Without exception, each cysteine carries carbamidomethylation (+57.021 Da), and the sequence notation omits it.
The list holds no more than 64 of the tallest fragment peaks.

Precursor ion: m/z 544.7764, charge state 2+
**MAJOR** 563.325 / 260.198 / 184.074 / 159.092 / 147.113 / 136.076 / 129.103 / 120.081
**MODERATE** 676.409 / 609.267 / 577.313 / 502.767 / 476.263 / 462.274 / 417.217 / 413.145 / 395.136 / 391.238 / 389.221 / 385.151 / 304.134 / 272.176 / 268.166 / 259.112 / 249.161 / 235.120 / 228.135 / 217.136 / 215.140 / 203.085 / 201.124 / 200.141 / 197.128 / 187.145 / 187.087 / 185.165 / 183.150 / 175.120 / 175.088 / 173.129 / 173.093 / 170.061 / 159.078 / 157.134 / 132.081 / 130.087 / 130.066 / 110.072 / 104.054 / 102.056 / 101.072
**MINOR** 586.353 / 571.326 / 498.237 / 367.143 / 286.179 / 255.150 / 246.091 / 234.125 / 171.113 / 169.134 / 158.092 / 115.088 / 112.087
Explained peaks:
101.072 → immonium Q
104.054 → immonium M
129.103 → y1-H2O
130.087 → y1-NH3
147.113 → y1
159.092 → immonium W
260.198 → y2
268.166 → int. ITA-H2O
286.179 → int. ITA
304.134 → int. TAM
385.151 → a3
391.238 → y3
395.136 → b3-H2O
413.145 → b3
417.217 → int. ITAM
462.274 → y4
563.325 → y5
609.267 → b5-H2O
676.409 → y6
Ranking:
1) (-17.03)-QDWITAMIK | 99%
Theoretical neutral mass: 1087.5372 Da; Precursor mass error: +0.9 ppm; Share of listed intensity explained: 48%; From protein: Importin-95 (NCU02011, Q7SFM1); Location: 832-840; Protein's organism: Neurospora crassa

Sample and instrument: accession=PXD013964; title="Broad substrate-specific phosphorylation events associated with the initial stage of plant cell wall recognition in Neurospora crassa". Biological source: Neurospora crassa. Sample details: strain: FGSC 2489; genotype: wild type; medium: Vogel's salts, pre-grown on 2% sucrose; treatment: D-xylose; dose: 2 mM; time: 2 minute. The protease here was trypsin. MS used: Q Exactive.